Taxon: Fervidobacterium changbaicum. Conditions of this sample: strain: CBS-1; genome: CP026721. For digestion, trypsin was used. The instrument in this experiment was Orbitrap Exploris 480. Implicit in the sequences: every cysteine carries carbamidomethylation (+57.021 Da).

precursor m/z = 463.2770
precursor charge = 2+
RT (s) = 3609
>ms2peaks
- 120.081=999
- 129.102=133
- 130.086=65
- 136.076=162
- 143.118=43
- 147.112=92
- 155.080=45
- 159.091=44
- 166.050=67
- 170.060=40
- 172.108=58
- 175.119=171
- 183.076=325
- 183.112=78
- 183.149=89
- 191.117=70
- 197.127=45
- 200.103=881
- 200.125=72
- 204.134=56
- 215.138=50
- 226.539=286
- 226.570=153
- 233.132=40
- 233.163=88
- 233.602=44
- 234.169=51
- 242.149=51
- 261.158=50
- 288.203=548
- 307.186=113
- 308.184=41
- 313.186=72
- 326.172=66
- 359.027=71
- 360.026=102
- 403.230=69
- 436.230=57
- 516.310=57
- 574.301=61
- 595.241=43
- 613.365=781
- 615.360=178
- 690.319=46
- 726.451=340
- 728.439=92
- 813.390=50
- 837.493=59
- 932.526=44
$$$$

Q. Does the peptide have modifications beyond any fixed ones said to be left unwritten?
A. No, none to report.

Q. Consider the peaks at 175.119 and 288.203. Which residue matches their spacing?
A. Peak-to-peak difference 113.084; matches leucine or isoleucine (L/I), residue mass 113.084.

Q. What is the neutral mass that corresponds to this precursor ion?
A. 924.539 Da, found by subtracting 1.00728 from the m/z and multiplying the difference by 2.

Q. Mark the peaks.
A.
y1 175.12
y2 288.20
y3 403.23
y4 516.31
y5 613.37
y5^2+ 307.19
y6 726.45
b2 200.10
b3 313.19
b2-NH3 183.08
a2 172.11
internal-QL 242.15
internal-PID 326.17

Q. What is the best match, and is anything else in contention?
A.
* AQLPIDLR: 99%

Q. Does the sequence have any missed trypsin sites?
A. No missed cleavages.

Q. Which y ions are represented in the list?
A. y1, y2, y3, y4, y5 and y6.

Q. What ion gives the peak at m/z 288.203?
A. Peak m/z 288.203 -> y2: the last 2 residues (LR), charge 1+.

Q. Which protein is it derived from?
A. Outer membrane protein beta-barrel domain-containing protein (CBS1_06580, A0ABX5QSJ7), residues 183 to 190.